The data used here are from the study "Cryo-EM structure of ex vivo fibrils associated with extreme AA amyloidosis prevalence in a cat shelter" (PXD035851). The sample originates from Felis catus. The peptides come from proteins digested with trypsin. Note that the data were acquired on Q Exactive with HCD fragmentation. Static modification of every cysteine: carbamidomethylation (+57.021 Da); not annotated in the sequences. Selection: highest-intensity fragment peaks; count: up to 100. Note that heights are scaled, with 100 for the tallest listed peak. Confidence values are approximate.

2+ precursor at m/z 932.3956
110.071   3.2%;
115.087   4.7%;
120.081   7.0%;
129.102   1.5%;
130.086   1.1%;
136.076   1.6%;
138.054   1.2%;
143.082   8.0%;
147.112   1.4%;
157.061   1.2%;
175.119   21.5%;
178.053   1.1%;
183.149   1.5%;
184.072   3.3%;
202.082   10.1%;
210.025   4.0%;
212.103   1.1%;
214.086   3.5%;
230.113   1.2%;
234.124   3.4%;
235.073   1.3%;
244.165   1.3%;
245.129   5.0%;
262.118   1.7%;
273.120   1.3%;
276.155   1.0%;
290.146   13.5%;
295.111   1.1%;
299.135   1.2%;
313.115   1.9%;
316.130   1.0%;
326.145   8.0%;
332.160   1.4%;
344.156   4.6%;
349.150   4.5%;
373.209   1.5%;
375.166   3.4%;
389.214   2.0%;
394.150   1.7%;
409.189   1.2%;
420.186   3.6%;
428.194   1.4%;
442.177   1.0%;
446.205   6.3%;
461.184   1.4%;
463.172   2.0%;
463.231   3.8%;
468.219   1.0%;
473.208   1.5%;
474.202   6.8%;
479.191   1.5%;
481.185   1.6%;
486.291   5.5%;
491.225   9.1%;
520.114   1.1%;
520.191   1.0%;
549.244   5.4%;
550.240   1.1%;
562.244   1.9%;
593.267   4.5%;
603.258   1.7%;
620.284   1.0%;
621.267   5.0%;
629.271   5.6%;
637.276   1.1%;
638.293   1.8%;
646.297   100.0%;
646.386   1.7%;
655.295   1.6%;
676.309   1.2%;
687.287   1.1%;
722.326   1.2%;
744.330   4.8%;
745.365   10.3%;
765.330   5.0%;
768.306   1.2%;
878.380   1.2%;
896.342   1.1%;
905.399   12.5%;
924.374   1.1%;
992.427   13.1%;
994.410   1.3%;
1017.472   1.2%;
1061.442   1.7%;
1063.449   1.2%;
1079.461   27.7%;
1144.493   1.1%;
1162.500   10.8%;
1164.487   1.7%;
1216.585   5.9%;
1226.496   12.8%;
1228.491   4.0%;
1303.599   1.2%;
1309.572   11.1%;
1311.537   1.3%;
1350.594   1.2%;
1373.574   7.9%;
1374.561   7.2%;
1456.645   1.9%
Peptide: AASNFFM[Oxidation]SSCVPCVDR (confidence 99%)
Calculated monoisotopic mass: 1862.7750 Da; Bond coverage: 14 of 15; Source protein: Serotransferrin (TF, A0ABI7XZV6); Protein positions: 168-183; Protein's organism: Felis catus; Order not shown by the fragments: none
What each peak is:
a2	115.087
Imm-F	120.081
b2	143.082
y1	175.119
internal SN-18	184.072
internal SN	202.082
b3-18	212.103
b3	230.113
internal NF-28	234.124
internal M[Oxidation]S	235.073
internal NF	262.118
y2-17	273.120
y2	290.146
internal FM[Oxidation]	295.111
b4-18	326.145
b4	344.156
internal SNF	349.150
y3	389.214
internal NFF	409.189
internal ASNF	420.186
internal FFM[Oxidation]	442.177
a5	463.231
b5-17	474.202
b5	491.225
y4	549.244
b6-18	620.284
b6-17	621.267
y5-17	629.271
b6	638.293
y5	646.297
y11^2+	687.287
y6	745.365
b7-17	768.306
y7	905.399
y8	992.427
y9-18	1061.442
y9	1079.461
y10-64	1162.500
y10	1226.496
y11-64	1309.572
y11	1373.574